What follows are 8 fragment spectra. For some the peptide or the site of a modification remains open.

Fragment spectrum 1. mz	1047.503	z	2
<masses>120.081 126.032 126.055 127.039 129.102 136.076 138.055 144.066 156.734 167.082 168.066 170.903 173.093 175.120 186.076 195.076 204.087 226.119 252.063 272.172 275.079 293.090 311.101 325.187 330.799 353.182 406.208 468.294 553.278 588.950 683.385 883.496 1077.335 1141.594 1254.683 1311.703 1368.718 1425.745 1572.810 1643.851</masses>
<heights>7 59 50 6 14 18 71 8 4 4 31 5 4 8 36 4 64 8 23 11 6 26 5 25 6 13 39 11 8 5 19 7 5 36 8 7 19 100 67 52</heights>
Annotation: 175.120 = y1 +R; 272.172 = y2 +P; 468.294 = y4 +PV; 683.385 = y6 +SQ; 883.496 = y8 +SI; 1141.594 = y11 +SGN; 1254.683 = y12 +L; 1311.703 = y13 +G; 1368.718 = y14 +G; 1425.745 = y15 +G; 1572.810 = y16 +F; 1643.851 = y17 +A; 353.182 = b4-H3PO4; 226.119 = int(QP); 325.187 = int(QPV); 120.081 = F immonium
Likeliest peptide: SS[Phospho]PVAFGGGLSGNSISQPVPR
Confidence: toss-up
Competing matches: S[Phospho]SPVAFGGGLSGNSISQPVPR, toss-up
The site of the modification is ambiguous.

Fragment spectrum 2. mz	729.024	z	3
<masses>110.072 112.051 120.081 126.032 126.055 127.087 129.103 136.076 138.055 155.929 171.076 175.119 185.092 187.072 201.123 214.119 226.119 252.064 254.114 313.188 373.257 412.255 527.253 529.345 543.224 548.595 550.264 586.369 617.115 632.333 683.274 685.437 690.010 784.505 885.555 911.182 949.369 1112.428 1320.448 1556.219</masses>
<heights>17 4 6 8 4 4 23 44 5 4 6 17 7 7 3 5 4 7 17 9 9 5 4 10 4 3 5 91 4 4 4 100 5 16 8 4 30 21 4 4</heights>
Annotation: 175.119 = y1 +R; 373.257 = y3 +VV; 529.345 = y5 +GV; 586.369 = y6 +G; 685.437 = y7 +V; 784.505 = y8 +V; 885.555 = y9 +T; 187.072 = b2 +DA; 949.369 = b9; 1112.428 = b10 +Y; 201.123 = int(TV); 214.119 = int(VGG); 313.188 = int(VVGG); 136.076 = Y immonium
Likeliest peptide: DASS[Phospho]PKPEGYSTTVVGGVVVR
Confidence: likely
Competing matches: DAS[Phospho]SPKPEGYSTTVVGGVVVR, long shot
The site of the modification is ambiguous.

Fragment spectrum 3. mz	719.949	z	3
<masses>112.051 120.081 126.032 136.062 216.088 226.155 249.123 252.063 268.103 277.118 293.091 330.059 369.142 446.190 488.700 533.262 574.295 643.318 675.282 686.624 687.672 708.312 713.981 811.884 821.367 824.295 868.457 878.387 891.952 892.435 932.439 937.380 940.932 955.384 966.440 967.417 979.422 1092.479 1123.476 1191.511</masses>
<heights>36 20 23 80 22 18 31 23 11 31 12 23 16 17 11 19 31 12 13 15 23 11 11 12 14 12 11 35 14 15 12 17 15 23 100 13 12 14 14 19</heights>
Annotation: 821.367 = y8; 878.387 = y9 +G; 979.422 = y10 +T; 1123.476 = y12 +GS; 824.295 = b7-H3PO4; 937.380 = b8-H3PO4
Likeliest peptide: RSDS[Phospho]QTS[Phospho]IGSTGSQDGSEAK
Confidence: long shot
Competing matches: RS[Phospho]DS[Phospho]QTSIGSTGSQDGSEAK, long shot; RS[Phospho]DSQTS[Phospho]IGSTGSQDGSEAK, long shot; RSDS[Phospho]QT[Phospho]SIGSTGSQDGSEAK, long shot
The site of the modification is ambiguous.

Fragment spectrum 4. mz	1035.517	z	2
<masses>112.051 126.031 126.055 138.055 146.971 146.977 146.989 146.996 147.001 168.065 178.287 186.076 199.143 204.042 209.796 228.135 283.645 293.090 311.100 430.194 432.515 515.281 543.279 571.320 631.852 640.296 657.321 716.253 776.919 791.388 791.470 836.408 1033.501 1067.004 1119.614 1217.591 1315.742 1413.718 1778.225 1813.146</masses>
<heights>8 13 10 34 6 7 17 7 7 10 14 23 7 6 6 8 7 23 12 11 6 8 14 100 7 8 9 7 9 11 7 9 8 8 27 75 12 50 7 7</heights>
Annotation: 571.320 = y5; 1033.501 = y9; 1217.591 = y11 +PS; 1413.718 = y13 +PV; 430.194 = b4; 543.279 = b5 +L; 657.321 = b6 +N; 1119.614 = y11-H3PO4; 1315.742 = y13-H3PO4; 640.296 = b6-NH3; 836.408 = b8-NH3; 515.281 = a5; 228.135 = int(VQ)
Likeliest peptide: SDVQLNPVPSPLAT[Phospho]PPTTR
Confidence: very likely
Molecular formula: C87H145N24O32P; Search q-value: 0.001; Order taken from the database: S1-Q4, P7-V8, P9-S10, P11-T14, P15-R19

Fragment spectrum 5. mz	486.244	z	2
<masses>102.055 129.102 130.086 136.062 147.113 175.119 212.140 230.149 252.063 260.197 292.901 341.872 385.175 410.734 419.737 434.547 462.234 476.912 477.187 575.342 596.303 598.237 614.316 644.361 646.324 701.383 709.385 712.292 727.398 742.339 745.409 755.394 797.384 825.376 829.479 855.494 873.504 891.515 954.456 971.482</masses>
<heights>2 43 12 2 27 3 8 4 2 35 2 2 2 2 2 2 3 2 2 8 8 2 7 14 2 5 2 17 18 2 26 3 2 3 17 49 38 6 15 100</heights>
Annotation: 147.113 = y1 +K; 260.197 = y2 +I; 575.342 = y5 +SVE; 742.339 = y6 +S[Phospho]; 230.149 = b2 +KT; 712.292 = b6; 825.376 = b7 +I; 129.102 = y1-H2O; 130.086 = y1-NH3; 644.361 = y6-H3PO4; 745.409 = y7-H3PO4; 212.140 = b2-H2O; 614.316 = b6-H3PO4; 727.398 = b7-H3PO4; 797.384 = a7; 971.482 = precursor; 102.055 = E immonium
Likeliest peptide: KTS[Phospho]SVEIK
Confidence: very likely
Molecular formula: C38H71N10O17P; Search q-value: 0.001; Order taken from the database: K1-T2, S4-E6

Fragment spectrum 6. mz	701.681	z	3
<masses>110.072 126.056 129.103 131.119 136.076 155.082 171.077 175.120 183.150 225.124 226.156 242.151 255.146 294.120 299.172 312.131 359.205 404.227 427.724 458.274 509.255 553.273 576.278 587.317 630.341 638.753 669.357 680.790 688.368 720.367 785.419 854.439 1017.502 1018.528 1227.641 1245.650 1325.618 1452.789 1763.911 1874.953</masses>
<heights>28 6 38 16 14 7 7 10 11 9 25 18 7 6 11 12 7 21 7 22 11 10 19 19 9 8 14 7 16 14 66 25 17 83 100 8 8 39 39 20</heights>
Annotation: 175.120 = y1 +R; 359.205 = y3 +SP; 458.274 = y4 +V; 587.317 = y5 +E; 688.368 = y6 +T; 785.419 = y7 +P; 1325.618 = y11; 242.151 = b2 +IQ; 553.273 = b5 +SSH; 255.146 = y2-NH3; 854.439 = y8-H3PO4; 427.724 = y8-H3PO4^2+; 1017.502 = y9-H3PO4; 509.255 = y9-H3PO4^2+; 1227.641 = y11-H3PO4; 1452.789 = y13-H3PO4; 1763.911 = y16-H3PO4; 225.124 = b2-NH3; 226.156 = int(PK); 294.120 = int(SSH-H2O); 312.131 = int(SSH); 110.072 = H immonium; 136.076 = Y immonium
Likeliest peptide: IQSSHPKPLYS[Phospho]PTEVSPR
Confidence: near certain
Molecular formula: C90H144N25O31P; Order taken from the database: I1-Q2, S3-H5, P6-K7, P8-S11, S16-P17

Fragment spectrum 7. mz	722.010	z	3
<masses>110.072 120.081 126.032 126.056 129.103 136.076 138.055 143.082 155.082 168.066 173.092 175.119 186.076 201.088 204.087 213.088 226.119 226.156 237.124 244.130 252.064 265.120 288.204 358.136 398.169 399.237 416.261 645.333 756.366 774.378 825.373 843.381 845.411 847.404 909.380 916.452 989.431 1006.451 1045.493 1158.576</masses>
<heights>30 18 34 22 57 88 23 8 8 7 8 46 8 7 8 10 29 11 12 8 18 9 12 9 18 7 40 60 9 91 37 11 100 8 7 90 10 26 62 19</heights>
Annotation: 175.119 = y1 +R; 288.204 = y2 +L; 416.261 = y3 +Q; 645.333 = y5 +ND; 774.378 = y6 +E; 845.411 = y7 +A; 916.452 = y8 +A; 1045.493 = y9 +E; 1158.576 = y10 +L; 244.130 = b2 +DK; 173.092 = b3^2+ +T; 843.381 = b8; 1006.451 = b9 +Y; 399.237 = y3-NH3; 756.366 = y6-H2O; 226.119 = b2-H2O; 825.373 = b8-H2O; 989.431 = b9-NH3; 143.082 = int(AA); 201.088 = int(EA); 213.088 = int(PD); 237.124 = int(TY-CO); 265.120 = int(TY); 358.136 = int(NDQ); 398.169 = int(PDGQ); 136.076 = Y immonium
Likeliest peptide: DKTPDGQTYLEAAENDQLR
Confidence: near certain
Molecular formula: C90H142N26O36; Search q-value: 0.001; Order taken from the database: D1-K2, P4-T8, N15-D16

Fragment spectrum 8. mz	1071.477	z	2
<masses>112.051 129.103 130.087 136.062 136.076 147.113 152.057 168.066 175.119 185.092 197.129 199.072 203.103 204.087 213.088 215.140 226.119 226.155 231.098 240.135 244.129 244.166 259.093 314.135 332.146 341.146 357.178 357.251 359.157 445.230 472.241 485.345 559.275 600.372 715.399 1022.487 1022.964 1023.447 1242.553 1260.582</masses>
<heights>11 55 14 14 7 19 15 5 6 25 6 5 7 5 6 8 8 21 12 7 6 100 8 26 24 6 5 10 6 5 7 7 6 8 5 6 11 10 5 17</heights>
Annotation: 147.113 = y1 +K; 244.166 = y2 +P; 357.251 = y3 +I; 485.345 = y4 +K; 600.372 = y5 +D; 715.399 = y6 +D; 203.103 = b2 +TT; 332.146 = b3 +E; 445.230 = b4 +L; 559.275 = b5 +N; 129.103 = y1-H2O; 130.087 = y1-NH3; 226.155 = y2-H2O; 185.092 = b2-H2O; 314.135 = b3-H2O; 1022.487 = precursor-H3PO4^2+; 213.088 = int(TE-H2O); 231.098 = int(TE); 244.129 = int(DK); 259.093 = int(EE); 357.178 = int(ELN); 359.157 = int(DDK); 472.241 = int(IDDK)
Likeliest peptide: TTELNSQS[Phospho]DEEIDDKIPK
Confidence: likely
Competing matches: TTELNS[Phospho]QSDEEIDDKIPK, long shot
The site of the modification is ambiguous.

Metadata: Species: Exaiptasia diaphana. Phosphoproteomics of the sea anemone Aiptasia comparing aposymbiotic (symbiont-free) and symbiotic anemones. Proteolytic enzyme: trypsin. Fragments with a clear isotope pattern were recalculated as singly charged ions.